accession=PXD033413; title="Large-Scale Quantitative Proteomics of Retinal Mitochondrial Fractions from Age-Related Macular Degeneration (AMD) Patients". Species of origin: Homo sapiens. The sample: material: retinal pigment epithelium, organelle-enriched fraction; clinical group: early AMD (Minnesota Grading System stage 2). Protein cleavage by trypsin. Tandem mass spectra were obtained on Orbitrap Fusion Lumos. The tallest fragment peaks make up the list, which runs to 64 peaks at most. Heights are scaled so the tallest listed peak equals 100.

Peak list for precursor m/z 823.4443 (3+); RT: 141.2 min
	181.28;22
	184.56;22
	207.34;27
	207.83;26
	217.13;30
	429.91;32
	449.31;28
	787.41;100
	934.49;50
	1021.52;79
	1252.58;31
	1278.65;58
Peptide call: VSEGPVLVLQPASGLSFPAMEALR, 60% / none of these, 40%
Annotated peaks:
787.41 → y7
934.49 → y8
1021.52 → y9
1278.65 → y12